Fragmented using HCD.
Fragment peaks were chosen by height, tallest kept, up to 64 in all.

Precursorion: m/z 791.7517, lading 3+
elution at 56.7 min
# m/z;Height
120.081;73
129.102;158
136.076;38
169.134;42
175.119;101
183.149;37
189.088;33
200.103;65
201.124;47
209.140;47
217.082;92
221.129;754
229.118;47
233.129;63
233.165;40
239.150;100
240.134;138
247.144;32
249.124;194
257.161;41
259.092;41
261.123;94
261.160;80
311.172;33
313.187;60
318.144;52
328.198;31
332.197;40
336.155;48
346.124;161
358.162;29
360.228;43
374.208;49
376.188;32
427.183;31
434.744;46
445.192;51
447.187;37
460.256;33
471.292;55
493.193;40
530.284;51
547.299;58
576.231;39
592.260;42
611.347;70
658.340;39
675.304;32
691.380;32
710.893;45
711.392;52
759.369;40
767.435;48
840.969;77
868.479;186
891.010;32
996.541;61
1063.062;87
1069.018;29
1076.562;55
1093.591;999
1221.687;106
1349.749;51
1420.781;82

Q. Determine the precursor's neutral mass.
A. In daltons, 2372.233, from (m/z − 1.00728) × 3.

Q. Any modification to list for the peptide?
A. No, none to report.

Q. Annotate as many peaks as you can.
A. 175.119 y1 +R, 530.284 y4 +AFH, 658.340 y5 +Q, 868.479 y7 +PL, 434.744 y7(2+), 996.541 y9 +GA, 1093.591 y10 +P, 547.299 y10(2+), 1221.687 y11 +K, 611.347 y11(2+), 1349.749 y12 +Q, 1420.781 y13 +A, 710.893 y13(2+), 767.435 y14(2+) +L, 840.969 y15(2+) +F, 1063.062 y19(2+), 249.124 b2 +TF, 336.155 b3 +S, 1076.562 y10-17, 318.144 b3-18, 447.187 b4-18, 576.231 b5-18, 675.304 b6-18, 221.129 a2, 189.088 int(SE-28), 200.103 int(AQ), 201.124 int(EV-28), 217.082 int(SE), 229.118 int(EV), 233.165 int(FL-28), 247.144 int(VF), 257.161 int(QK), 259.092 int(EE), 261.160 int(FL), 313.187 int(LAQ), 328.198 int(AQK), 332.197 int(FLA), 346.124 int(SEE), 358.162 int(EEV), 360.228 int(VFL), 376.188 int(EVF), 445.192 int(SEEV), 460.256 int(FLAQ), 493.193 int(FSEE), 120.081 imm F, 711.392 y13(2+) iso1

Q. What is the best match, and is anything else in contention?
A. TFSEEVFLAQKPGAPLQAFHR (confident)

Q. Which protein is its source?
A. DENN domain-containing protein 1C (DENND1C, Q8IV53), residues 356 to 376.

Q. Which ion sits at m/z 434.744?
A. What appears at m/z 434.744 is y7(2+), namely the last 7 residues (PLQAFHR), charge 2+.

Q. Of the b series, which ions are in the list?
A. b2 and b3.

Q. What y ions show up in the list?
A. y1, y4, y5, y7, y9, y10, y11, y12, y13, y14, y15 and y19.